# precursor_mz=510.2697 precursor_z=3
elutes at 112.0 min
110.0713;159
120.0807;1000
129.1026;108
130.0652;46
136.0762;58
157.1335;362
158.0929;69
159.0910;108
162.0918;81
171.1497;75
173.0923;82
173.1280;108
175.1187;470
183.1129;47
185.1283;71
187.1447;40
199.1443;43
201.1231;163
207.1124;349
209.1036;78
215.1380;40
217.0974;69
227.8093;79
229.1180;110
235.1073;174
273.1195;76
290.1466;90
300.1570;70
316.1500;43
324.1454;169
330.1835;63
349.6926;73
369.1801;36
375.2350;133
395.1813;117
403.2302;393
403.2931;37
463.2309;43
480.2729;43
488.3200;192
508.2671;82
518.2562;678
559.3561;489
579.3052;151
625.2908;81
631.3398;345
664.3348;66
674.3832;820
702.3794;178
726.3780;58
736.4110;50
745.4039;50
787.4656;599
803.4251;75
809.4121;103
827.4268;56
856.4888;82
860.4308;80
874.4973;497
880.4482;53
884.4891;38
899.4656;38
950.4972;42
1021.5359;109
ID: AIWHAFTALDLDR [99%]
Formula: C71H105N19O19
Mass error: +2.5 ppm
Bonds covered: 10 of 12
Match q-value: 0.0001
Protein match: Switch-associated protein 70 (Swap70, Q6A028)
Protein's organism: Mus musculus
Neutral mass: 1527.787 Da
Order not shown by the fragments: A1-I2, W3-H4
Fragment matches:
mz,ion
110.07,Imm-H
120.08,Imm-F
157.13,a2+
158.09,y1-NH3+
159.09,Imm-W
173.09,int TA
175.12,y1+
185.13,b2+
201.12,int LD-CO
209.10,int HA
229.12,int LD
273.12,y2-NH3+
290.15,y2+
300.16,int ALD
324.15,int WH
395.18,int WHA
403.23,y3+
480.27,a4+
508.27,b4+
518.26,y4+
579.31,b5+
631.34,y5+
664.33,y11-NH3++
702.38,y6+
726.38,b6+
803.43,y7+
809.41,b7-H2O+
827.43,b7+
880.45,b8-H2O+
950.50,y8+
1021.54,y9+

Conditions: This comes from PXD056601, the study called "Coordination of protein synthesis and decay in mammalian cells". Species sampled: Mus musculus. Enzymatic digestion was performed using trypsin. Mass spectrometer Orbitrap Exploris 480, fragmentation HCD.